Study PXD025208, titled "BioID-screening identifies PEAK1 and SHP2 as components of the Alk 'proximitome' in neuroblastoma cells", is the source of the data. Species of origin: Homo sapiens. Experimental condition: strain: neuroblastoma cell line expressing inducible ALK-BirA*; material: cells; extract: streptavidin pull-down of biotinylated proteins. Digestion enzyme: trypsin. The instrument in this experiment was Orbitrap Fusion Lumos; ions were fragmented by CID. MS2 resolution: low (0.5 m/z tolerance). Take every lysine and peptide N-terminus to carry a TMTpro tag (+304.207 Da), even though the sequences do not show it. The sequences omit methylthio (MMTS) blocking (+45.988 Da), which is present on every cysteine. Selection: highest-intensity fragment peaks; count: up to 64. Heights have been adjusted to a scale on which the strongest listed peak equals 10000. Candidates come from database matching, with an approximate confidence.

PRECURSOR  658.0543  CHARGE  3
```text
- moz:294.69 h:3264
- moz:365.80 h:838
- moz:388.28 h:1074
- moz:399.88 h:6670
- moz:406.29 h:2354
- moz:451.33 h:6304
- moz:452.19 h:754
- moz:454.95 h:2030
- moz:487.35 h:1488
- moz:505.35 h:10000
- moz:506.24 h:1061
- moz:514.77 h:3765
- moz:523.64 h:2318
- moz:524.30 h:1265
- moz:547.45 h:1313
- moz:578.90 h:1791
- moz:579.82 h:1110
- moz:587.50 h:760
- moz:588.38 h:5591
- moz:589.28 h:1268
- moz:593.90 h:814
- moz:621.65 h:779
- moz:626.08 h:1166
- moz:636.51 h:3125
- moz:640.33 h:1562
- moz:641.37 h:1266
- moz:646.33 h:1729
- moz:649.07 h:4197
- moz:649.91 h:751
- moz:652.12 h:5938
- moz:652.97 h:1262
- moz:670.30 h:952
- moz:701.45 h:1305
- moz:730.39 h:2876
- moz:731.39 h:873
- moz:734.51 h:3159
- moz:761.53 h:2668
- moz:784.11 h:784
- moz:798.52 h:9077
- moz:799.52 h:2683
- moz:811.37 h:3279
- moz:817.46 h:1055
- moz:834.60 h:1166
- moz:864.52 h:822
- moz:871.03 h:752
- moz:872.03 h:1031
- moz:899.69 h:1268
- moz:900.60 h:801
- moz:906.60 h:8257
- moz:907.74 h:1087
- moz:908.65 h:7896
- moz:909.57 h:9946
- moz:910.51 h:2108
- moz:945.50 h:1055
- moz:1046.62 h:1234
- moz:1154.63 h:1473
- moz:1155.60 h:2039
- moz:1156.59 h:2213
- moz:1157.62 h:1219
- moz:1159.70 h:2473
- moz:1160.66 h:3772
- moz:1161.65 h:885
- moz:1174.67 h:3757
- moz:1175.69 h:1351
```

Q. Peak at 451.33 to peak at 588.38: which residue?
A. The separation is 137.05, consistent with histidine (H) at residue mass 137.06.

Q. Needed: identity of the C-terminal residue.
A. It is lysine (K).

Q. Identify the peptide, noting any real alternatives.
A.
1. TVPQSQTQPLHK, 99%

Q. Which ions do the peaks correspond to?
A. 451.33 (y1), 588.38 (y2), 294.69 (y2^2+), 701.45 (y3), 798.52 (y4), 399.88 (y4^2+), 1155.60 (y7), 621.65 (y8^2+), 734.51 (y10^2+), 784.11 (y11^2+), 406.29 (b1), 505.35 (b2), 730.39 (b4), 817.46 (b5), 945.50 (b6), 1046.62 (b7), 1174.67 (b8), 636.51 (b9^2+), 761.53 (b11^2+), 908.65 (y5-18), 909.57 (y5-17), 487.35 (b2-18), 1156.59 (b8-18), 514.77 (y6^2+ or b7-18^2+), 652.12 (parent-18^3+), 452.19 (y1 13C), 506.24 (b2 13C), 589.28 (y2 13C), 731.39 (b4 13C), 799.52 (y4 13C), 910.51 (y5-17 13C), 1157.62 (b8-18 13C), 1175.69 (b8 13C)

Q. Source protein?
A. RNA-binding protein 33 (RBM33, Q96EV2), residues 918 to 929.

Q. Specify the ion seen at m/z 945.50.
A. The peak at m/z 945.50 belongs to b6, i.e. the first 6 residues (TVPQSQ), charge 1+.

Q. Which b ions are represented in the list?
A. b1, b2, b4, b5, b6, b7, b8, b9 and b11.